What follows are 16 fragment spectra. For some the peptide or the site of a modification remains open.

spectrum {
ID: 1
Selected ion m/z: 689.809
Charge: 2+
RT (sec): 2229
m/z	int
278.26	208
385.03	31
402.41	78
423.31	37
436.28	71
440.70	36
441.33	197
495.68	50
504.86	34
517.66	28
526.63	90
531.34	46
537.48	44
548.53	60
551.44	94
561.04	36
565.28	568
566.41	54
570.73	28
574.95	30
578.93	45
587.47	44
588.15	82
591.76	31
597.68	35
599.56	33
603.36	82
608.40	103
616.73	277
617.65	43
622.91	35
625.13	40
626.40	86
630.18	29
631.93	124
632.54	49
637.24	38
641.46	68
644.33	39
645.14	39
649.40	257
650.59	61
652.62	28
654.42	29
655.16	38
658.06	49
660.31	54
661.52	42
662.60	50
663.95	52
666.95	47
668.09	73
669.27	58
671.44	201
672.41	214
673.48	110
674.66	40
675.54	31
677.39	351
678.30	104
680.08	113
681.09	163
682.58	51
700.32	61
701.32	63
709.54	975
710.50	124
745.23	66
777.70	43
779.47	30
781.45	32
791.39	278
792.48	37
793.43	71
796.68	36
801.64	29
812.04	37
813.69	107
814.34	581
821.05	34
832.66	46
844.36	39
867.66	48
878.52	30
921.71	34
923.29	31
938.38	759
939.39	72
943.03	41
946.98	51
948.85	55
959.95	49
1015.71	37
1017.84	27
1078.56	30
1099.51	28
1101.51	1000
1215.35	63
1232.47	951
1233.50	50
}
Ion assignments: 278.26 [y2]; 436.28 [b4]; 441.33 [y3]; 551.44 [b9²⁺]; 565.28 [b5]; 566.41 [b5 isotope]; 588.15 [y4]; 616.73 [b10²⁺]; 644.33 [b6-H2O]; 681.09 [p-H2O²⁺]; 791.39 [b7]; 792.48 [b7 isotope]; 814.34 [y6]; 938.38 [b8]; 939.39 [b8 isotope]; 1101.51 [b9]; 1232.47 [b10]; 1233.50 [b10 isotope]
Top hit: AHLNEPEFYMQ (99%)
Chemical formula: C62H87N15O19S
Theoretical neutral mass: 1377.6023 Da
Bonds covered: 6 of 10
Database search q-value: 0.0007

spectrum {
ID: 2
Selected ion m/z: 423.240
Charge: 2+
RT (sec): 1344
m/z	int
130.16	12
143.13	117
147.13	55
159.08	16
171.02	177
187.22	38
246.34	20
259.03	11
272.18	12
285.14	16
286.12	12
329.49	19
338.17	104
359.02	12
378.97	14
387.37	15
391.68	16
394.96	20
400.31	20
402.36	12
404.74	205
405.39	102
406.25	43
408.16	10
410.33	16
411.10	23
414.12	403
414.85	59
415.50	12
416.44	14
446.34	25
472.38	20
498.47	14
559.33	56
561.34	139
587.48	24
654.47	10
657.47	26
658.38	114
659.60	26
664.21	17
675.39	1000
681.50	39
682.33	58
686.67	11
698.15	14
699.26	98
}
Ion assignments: 143.13 [a2]; 147.13 [y1]; 171.02 [b2]; 338.17 [y6²⁺]; 394.96 [y7²⁺]; 414.12 [p-H2O²⁺]; 446.34 [y4]; 561.34 [y5]; 657.47 [y6-H2O]; 658.38 [y6-NH3]; 675.39 [y6]; 681.50 [b7-H2O]; 682.33 [b7-NH3]; 699.26 [b7]
Top hit: GLNN(deam)SIVK (98%)
Chemical formula: C36H64N10O13
Theoretical neutral mass: 844.4654 Da
Bonds covered: 5 of 7
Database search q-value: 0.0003

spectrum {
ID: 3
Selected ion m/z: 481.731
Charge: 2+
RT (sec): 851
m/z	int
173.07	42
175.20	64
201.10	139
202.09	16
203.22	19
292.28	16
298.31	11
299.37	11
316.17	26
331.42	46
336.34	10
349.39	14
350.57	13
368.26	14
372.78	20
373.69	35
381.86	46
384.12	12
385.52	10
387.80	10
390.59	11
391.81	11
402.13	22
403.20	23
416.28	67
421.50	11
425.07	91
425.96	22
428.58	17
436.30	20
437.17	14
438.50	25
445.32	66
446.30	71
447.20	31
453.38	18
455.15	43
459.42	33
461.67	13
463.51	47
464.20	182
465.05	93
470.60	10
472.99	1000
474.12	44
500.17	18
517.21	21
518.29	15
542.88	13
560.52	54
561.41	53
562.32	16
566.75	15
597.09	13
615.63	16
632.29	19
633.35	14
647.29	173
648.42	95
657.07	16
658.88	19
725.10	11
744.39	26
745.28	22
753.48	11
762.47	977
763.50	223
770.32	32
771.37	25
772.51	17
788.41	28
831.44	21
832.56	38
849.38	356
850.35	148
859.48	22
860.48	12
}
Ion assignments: 173.07 [a2]; 175.20 [y1]; 201.10 [b2]; 316.17 [b3]; 331.42 [y3]; 381.86 [y7²⁺]; 403.20 [b4]; 425.07 [y8²⁺]; 445.32 [y4]; 472.99 [p-H2O²⁺]; 560.52 [y5]; 647.29 [y6]; 648.42 [y6 isotope]; 744.39 [y7-H2O]; 762.47 [y7]; 763.50 [y7 isotope]; 770.32 [b8-H2O]; 788.41 [b8]; 831.44 [y8-H2O]; 832.56 [y8-NH3]; 849.38 [y8]; 850.35 [y8 isotope]
Top hit: ISN(deam)SDNGVR (80%); else ISNSDN(deam)GVR (15%)
Same sequence; the site is what is uncertain.

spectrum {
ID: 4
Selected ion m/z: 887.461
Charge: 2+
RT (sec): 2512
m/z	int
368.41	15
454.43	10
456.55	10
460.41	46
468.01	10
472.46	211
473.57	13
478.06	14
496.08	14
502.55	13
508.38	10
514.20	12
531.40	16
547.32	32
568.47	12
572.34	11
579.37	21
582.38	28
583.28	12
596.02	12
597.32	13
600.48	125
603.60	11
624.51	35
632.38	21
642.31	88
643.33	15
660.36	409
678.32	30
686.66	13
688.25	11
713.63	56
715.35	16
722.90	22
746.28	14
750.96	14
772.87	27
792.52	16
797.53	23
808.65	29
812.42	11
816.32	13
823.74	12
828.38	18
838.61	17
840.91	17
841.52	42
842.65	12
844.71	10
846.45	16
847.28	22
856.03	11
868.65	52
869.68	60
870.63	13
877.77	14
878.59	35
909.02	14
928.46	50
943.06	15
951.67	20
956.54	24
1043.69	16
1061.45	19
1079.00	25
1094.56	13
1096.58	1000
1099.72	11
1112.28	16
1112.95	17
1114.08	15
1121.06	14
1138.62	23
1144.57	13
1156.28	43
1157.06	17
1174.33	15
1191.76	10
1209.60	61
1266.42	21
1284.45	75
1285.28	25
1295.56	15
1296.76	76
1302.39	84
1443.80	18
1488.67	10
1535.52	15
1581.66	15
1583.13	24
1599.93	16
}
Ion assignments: 472.46 [y4]; 473.57 [y4 isotope]; 547.32 [b6-H2O]; 582.38 [y5-H2O]; 583.28 [y5-H2O isotope]; 600.48 [y5]; 660.36 [b7-H2O]; 678.32 [b7]; 808.65 [y15²⁺]; 841.52 [y7]; 842.65 [y7 isotope]; 878.59 [p-H2O²⁺]; 928.46 [y8]; 1096.58 [y10]; 1209.60 [y11]; 1284.45 [b13-H2O]; 1285.28 [b13-H2O isotope]; 1296.76 [y12]; 1302.39 [b13]
Top hit: GTN(deam)GFSLPASQIQPTVR (95%)
Chemical formula: C77H124N22O26
Theoretical neutral mass: 1772.9057 Da
Bonds covered: 8 of 16
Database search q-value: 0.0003

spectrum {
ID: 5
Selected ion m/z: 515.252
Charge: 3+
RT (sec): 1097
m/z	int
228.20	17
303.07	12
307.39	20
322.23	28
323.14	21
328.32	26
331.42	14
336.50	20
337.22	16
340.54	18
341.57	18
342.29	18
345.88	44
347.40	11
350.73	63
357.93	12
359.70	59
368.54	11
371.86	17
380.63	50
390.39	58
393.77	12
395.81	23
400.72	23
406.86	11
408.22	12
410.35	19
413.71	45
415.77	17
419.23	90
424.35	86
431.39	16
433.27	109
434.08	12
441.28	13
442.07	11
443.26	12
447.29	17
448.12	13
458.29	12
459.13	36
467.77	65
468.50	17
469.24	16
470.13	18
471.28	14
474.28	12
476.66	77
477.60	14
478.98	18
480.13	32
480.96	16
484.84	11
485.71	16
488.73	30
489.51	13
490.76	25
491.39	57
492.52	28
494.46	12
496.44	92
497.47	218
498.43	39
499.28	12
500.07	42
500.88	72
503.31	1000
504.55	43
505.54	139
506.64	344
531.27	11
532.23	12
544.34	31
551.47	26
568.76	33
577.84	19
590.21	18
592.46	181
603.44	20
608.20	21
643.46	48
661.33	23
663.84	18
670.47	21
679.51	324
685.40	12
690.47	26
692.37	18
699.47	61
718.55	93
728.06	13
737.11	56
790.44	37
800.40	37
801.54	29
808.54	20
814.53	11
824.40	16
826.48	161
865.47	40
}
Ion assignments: 390.39 [y4]; 424.35 [b7-H2O²⁺]; 433.27 [b7²⁺]; 491.39 [y5]; 500.88 [y9²⁺]; 544.34 [b5]; 551.47 [y10²⁺]; 592.46 [y6]; 679.51 [y7 or y12²⁺]; 699.47 [b13²⁺]; 718.55 [b6]; 737.11 [y13²⁺]; 808.54 [y8-H2O]; 826.48 [y8]; 865.47 [b7]
Top hit: ADKQTC(pam)FSTTSGVK (90%)
Chemical formula: C64H106N18O24S
Theoretical neutral mass: 1542.7348 Da
Bonds covered: 9 of 13
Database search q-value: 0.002

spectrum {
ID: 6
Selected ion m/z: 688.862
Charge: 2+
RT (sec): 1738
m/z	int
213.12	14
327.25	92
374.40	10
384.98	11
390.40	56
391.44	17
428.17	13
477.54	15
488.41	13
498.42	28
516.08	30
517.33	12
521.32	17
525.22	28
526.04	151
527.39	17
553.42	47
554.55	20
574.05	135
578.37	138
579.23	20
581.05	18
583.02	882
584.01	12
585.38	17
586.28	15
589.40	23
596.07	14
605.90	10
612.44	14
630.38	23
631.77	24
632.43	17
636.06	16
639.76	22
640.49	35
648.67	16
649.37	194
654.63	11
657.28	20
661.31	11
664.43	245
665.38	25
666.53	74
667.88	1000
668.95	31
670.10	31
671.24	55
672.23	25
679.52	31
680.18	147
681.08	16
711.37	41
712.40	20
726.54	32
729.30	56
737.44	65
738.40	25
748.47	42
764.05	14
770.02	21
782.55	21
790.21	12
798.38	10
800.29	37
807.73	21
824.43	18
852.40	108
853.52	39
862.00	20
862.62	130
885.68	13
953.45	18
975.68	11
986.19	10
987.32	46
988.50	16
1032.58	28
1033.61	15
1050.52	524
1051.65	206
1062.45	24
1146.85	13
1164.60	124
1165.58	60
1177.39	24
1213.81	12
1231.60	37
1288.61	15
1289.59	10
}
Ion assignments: 327.25 [b3]; 525.22 [b5]; 526.04 [y9²⁺]; 553.42 [y4]; 554.55 [y4 isotope]; 574.05 [y10-H2O²⁺]; 583.02 [y10²⁺]; 640.49 [b6]; 649.37 [y5-NH3]; 666.53 [y5]; 680.18 [p-H2O²⁺]; 711.37 [b7]; 712.40 [b7 isotope]; 737.44 [y6]; 738.40 [y6 isotope]; 852.40 [y7]; 853.52 [y7 isotope]; 1032.58 [y9-H2O]; 1050.52 [y9]; 1051.65 [y9 isotope]; 1164.60 [y10]; 1165.58 [y10 isotope]
Top hit: VINPTN(deam)ALYSQR (99%)
Chemical formula: C60H97N17O20
Theoretical neutral mass: 1375.7096 Da
Bonds covered: 6 of 11
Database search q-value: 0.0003

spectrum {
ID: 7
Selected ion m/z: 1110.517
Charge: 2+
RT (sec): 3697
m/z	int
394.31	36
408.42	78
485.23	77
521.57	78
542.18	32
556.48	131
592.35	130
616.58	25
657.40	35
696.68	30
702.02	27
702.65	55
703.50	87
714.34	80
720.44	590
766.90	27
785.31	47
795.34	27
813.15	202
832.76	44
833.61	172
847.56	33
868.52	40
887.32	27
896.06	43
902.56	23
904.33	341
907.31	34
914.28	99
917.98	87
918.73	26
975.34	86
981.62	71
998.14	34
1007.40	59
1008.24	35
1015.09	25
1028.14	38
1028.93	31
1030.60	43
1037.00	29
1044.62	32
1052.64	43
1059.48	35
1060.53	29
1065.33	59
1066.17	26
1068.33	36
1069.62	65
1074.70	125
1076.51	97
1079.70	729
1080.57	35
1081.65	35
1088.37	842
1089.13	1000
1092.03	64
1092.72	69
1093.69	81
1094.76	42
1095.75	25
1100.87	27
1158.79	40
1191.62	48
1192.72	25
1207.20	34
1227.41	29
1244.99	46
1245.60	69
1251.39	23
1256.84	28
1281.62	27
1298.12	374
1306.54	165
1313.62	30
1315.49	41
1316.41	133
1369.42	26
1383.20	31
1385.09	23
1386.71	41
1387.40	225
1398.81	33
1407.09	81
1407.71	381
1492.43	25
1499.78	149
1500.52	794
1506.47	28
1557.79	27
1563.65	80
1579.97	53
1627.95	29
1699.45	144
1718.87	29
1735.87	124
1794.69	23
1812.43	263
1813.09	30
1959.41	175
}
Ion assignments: 485.23 [b5]; 542.18 [b6]; 592.35 [y5]; 714.34 [b8]; 720.44 [y6]; 785.31 [a9]; 795.34 [b9-H2O]; 813.15 [b9]; 833.61 [y7]; 868.52 [y17²⁺]; 887.32 [y8-NH3]; 904.33 [y8]; 914.28 [b10]; 917.98 [y18²⁺]; 975.34 [y9]; 1059.48 [y10-NH3]; 1060.53 [y10-NH3 isotope]; 1074.70 [y21²⁺]; 1076.51 [y10]; 1191.62 [y11]; 1192.72 [y11 isotope]; 1227.41 [b13-H2O]; 1306.54 [y12]; 1316.41 [b14]; 1369.42 [b15-H2O]; 1387.40 [b15]; 1407.71 [y13]; 1500.52 [b16]; 1563.65 [y15]; 1699.45 [b18]; 1735.87 [y17]; 1794.69 [b19-H2O]; 1812.43 [b19]
Top hit: AN(-nh3)GC(cam)VGDGVTDDTAAIQALFNK (70%)

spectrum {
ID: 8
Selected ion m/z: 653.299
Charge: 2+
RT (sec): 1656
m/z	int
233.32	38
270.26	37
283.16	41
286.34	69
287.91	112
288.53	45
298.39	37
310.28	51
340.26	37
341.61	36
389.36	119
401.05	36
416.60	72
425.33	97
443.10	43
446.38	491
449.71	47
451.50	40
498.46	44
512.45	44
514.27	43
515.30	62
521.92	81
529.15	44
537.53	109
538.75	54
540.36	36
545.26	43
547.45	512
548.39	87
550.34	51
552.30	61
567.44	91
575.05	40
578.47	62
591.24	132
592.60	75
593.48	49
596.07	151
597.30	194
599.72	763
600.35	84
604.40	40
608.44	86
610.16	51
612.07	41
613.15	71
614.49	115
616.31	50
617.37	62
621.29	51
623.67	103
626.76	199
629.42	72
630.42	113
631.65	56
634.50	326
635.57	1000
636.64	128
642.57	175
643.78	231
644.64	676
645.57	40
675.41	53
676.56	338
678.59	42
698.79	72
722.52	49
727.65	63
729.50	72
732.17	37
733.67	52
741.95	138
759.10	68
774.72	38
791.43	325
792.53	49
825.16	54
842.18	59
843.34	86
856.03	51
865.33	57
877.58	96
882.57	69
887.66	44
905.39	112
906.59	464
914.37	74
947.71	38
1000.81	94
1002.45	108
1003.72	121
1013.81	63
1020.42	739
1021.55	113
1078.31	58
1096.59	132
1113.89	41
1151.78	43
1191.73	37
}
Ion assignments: 270.26 [y2-H2O]; 286.34 [b3]; 389.36 [y3]; 446.38 [y4]; 515.30 [b5]; 547.45 [y5]; 548.39 [y5 isotope]; 567.44 [y10²⁺]; 596.07 [y11²⁺]; 630.42 [b6]; 644.64 [p-H2O²⁺]; 676.56 [y6]; 791.43 [y7]; 792.53 [y7 isotope]; 843.34 [b8-NH3]; 905.39 [y8]; 1002.45 [y9-H2O]; 1020.42 [y9]; 1021.55 [y9 isotope]
Top hit: DGLN(deam)NDETGTLR (75%); else DGLNN(deam)DETGTLR (25%)
Same sequence; the site is what is uncertain.

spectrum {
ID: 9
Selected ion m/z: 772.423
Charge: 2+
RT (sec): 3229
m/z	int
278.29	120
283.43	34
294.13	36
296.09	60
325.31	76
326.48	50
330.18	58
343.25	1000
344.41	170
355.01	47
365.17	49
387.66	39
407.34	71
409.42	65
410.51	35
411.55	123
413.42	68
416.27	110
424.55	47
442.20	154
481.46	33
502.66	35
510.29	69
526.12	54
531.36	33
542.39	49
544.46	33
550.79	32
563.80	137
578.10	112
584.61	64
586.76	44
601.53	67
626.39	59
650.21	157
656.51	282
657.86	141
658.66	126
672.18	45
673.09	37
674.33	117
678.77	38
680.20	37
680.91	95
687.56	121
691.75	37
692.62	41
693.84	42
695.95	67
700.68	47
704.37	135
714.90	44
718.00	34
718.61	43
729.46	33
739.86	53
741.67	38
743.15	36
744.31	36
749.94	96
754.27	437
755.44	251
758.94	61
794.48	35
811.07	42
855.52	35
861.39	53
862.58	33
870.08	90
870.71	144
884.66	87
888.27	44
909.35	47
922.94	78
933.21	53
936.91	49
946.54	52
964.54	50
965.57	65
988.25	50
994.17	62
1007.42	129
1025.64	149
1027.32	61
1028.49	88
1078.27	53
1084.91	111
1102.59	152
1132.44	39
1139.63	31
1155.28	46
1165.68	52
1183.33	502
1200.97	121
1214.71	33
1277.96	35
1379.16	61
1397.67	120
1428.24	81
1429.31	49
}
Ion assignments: 325.31 [y3-H2O]; 330.18 [b3]; 343.25 [y3]; 442.20 [y4]; 656.51 [y6]; 674.33 [b6]; 870.71 [y8]; 965.57 [y9-H2O]; 1102.59 [b10]; 1214.71 [y11]; 1397.67 [b13]
Top hit: DITC(pam)GIVDLTVPVK (60%)

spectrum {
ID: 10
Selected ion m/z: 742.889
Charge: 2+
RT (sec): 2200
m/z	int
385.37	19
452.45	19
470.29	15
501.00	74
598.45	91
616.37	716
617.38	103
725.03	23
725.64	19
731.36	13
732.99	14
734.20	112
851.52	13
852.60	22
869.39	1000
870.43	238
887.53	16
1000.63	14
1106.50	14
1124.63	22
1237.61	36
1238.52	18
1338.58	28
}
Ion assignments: 501.00 [y9²⁺]; 598.45 [y6-H2O or b5]; 616.37 [y6]; 617.38 [y6 isotope]; 734.20 [p-H2O²⁺]; 869.39 [b7]; 1106.50 [b10-H2O]; 1124.63 [b10]; 1237.61 [b11]; 1238.52 [b11 isotope]; 1338.58 [b12]
Top hit: (fo)-NLNDIRDPGTLTK (85%)
Chemical formula: C62H105N19O23
Theoretical neutral mass: 1483.7631 Da
Bonds covered: 5 of 12
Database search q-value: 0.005

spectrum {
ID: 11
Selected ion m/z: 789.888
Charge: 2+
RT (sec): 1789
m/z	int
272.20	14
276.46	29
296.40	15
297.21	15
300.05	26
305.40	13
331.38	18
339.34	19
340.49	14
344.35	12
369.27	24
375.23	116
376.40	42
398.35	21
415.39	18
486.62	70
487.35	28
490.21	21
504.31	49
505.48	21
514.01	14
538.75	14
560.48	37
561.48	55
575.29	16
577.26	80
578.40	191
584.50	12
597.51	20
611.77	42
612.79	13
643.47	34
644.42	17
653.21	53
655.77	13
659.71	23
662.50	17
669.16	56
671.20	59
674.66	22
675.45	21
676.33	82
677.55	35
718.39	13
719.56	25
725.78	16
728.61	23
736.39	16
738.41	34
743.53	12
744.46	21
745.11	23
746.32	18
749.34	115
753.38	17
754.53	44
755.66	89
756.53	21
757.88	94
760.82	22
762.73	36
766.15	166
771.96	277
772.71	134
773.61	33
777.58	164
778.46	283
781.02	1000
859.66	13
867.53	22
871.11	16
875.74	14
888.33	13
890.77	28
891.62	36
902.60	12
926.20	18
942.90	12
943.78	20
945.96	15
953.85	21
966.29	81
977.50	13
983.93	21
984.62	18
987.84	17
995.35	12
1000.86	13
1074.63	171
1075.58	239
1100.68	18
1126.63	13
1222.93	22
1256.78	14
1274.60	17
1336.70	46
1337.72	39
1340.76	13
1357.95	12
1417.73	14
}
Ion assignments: 487.35 [b4-NH3]; 578.40 [y6]; 671.20 [b6-NH3]; 778.46 [y8]; 781.02 [p-H2O²⁺]; 891.62 [y9]; 1075.58 [y11]
Top hit: QIDM(ox)PSITVGSQ(deam)TGK (90%)
Chemical formula: C65H111N17O26S
Theoretical neutral mass: 1577.7607 Da
Bonds covered: 4 of 14

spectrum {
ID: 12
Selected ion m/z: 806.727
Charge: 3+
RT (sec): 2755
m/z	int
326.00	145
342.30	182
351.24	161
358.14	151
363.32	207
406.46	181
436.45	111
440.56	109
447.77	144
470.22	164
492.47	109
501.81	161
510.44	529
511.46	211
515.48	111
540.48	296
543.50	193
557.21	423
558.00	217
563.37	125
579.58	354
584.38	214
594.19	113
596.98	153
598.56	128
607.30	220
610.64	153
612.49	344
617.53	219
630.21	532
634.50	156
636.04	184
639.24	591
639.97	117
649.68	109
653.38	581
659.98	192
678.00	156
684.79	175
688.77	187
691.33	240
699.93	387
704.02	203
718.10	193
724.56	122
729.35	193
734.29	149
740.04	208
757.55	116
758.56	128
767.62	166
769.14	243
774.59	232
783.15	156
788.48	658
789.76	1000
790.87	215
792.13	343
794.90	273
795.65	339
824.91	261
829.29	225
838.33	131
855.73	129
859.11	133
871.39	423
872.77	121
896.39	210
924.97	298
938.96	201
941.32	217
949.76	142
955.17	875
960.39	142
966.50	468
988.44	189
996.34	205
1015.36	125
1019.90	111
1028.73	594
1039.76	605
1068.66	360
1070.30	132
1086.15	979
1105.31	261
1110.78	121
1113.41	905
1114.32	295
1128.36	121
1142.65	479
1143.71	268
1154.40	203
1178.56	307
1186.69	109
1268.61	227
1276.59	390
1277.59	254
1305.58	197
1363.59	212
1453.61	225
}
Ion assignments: 363.32 [y3]; 436.45 [b8²⁺]; 510.44 [y4]; 511.46 [y4 isotope]; 543.50 [b5]; 557.21 [y9²⁺]; 639.24 [y10²⁺]; 653.38 [b12²⁺]; 774.59 [y13²⁺]; 838.33 [y7 or y14²⁺]; 871.39 [b8]; 955.17 [b17²⁺]; 966.50 [y8]; 1028.73 [b18²⁺]; 1086.15 [b19²⁺]; 1113.41 [y9]; 1114.32 [y9 isotope]; 1142.65 [b11]; 1143.71 [b11 isotope]; 1276.59 [y10]; 1277.59 [y10 isotope]; 1305.58 [b12]
Top hit: KPM(ox)AVLSQN(deam)GVYFQDNVFDTK (85%)
Chemical formula: C108H164N26O35S
Theoretical neutral mass: 2417.1573 Da
Bonds covered: 8 of 20
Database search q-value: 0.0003

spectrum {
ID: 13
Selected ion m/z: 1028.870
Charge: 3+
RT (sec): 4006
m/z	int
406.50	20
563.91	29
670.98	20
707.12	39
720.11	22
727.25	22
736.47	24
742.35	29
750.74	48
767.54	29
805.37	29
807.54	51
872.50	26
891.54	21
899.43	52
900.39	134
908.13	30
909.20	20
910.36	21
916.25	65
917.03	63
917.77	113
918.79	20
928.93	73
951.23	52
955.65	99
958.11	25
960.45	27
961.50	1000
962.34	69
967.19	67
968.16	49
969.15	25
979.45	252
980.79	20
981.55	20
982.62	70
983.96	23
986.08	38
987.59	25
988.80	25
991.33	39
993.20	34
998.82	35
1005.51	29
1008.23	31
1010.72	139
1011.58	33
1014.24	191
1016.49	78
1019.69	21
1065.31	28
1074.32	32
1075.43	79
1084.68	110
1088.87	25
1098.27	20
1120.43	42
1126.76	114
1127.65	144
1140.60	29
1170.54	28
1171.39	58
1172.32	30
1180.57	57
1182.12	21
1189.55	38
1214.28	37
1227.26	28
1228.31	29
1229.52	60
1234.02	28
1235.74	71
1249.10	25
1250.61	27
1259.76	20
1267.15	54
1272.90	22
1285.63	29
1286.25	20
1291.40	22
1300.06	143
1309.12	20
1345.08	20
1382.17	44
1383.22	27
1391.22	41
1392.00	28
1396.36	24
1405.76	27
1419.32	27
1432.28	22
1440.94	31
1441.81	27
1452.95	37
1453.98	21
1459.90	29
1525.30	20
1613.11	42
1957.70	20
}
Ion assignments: 872.50 [b8]; 900.39 [b17²⁺ or y9-NH3]; 917.77 [y9]; 918.79 [y9 isotope]; 958.11 [y19²⁺]; 979.45 [b19²⁺]; 1014.24 [y20²⁺]; 1084.68 [b21²⁺]; 1127.65 [y11]; 1170.54 [b11]; 1285.63 [y13]; 1300.06 [y25-H2O²⁺]
Top hit: ALPSVEQFNALTSAALWGTPLPLN(deam)ADGTTK (80%)

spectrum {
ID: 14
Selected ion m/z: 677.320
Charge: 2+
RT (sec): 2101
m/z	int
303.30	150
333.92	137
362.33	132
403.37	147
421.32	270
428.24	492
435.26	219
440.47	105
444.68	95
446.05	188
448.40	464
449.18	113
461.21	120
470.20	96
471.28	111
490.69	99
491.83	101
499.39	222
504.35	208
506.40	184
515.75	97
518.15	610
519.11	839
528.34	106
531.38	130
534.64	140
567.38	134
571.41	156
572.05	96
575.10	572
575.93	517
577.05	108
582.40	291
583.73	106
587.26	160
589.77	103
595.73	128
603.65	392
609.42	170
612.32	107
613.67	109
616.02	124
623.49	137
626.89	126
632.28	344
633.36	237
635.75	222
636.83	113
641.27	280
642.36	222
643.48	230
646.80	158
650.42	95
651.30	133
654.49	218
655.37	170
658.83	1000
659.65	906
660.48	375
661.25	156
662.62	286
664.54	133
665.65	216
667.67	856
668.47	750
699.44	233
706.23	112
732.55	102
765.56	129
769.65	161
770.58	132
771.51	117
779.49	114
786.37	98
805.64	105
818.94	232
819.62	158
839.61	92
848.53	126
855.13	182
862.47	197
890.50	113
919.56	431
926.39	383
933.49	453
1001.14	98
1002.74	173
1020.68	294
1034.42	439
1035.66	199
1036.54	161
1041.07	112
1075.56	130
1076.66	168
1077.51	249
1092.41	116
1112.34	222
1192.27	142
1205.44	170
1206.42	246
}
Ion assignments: none
Top hit: unknown

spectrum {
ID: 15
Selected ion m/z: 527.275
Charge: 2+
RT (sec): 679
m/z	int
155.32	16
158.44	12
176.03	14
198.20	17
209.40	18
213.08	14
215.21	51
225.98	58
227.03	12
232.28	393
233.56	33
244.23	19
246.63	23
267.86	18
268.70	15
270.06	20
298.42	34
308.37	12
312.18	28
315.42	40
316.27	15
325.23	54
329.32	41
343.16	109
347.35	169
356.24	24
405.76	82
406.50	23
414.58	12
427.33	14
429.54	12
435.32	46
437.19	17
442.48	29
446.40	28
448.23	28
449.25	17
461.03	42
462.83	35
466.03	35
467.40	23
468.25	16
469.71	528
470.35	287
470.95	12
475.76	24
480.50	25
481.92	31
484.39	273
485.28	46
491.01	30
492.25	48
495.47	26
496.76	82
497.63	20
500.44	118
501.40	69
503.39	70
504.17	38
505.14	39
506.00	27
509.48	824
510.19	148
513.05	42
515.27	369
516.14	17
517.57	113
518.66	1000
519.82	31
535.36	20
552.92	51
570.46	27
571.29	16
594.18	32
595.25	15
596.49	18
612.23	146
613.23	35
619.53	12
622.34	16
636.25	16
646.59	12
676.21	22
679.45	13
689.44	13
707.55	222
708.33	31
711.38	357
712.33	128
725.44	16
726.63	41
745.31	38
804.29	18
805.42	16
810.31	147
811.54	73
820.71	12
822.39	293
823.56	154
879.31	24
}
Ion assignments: 215.21 [y2-NH3]; 232.28 [y2]; 325.23 [b3-H2O]; 343.16 [b3]; 347.35 [y3]; 405.76 [y7²⁺]; 442.48 [b4]; 469.71 [y8²⁺]; 484.39 [y4]; 485.28 [y4 isotope]; 518.66 [p-H2O²⁺]; 570.46 [b5]; 612.23 [y5]; 613.23 [y5 isotope]; 707.55 [b6]; 711.38 [y6]; 712.33 [y6 isotope]; 810.31 [y7]; 822.39 [b7]; 823.56 [b7 isotope]; 879.31 [b8]
Top hit: DKVVQHN(deam)GR (99%)
Chemical formula: C43H72N16O15
Theoretical neutral mass: 1052.5363 Da
Bonds covered: 8 of 8
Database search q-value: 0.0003

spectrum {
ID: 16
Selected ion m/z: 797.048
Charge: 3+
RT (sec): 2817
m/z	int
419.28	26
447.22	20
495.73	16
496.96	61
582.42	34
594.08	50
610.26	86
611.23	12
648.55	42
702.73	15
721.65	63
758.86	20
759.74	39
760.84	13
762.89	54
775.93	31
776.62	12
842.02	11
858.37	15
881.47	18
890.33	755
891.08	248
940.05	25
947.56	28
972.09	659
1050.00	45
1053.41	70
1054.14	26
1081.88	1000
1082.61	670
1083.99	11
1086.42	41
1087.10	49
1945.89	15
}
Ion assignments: 419.28 [a4]; 447.22 [b4]; 582.42 [a5]; 610.26 [b5]; 648.55 [y15³⁺]; 721.65 [y17³⁺]; 759.74 [y18³⁺]; 890.33 [y14²⁺ or b14²⁺]; 947.56 [b15²⁺]; 972.09 [y15²⁺]; 1053.41 [y16²⁺]; 1081.88 [y17²⁺]; 1086.42 [b17²⁺]
Top hit: LIGYYPTYM(ox)RPPYFDYN(deam)AK (40%)

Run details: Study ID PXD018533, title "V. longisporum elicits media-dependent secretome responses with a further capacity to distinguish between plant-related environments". In terms of species, the sample is from Verticillium longisporum. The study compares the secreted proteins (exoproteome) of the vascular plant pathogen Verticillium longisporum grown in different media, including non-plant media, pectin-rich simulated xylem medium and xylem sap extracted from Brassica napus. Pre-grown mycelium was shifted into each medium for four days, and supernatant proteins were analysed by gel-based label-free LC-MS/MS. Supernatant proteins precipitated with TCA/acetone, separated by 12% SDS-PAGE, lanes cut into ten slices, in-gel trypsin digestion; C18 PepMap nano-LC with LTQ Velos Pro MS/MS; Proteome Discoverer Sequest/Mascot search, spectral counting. The sample: strain: Vl43; material: culture supernatant (exoproteome); medium: simulated xylem medium; time: 4 days in test medium after 4 days pre-culture. enzyme=trypsin. Fragment spectra were generated by CID and measured on LTQ Orbitrap Velos. Fragment m/z values are accurate only to about 0.5.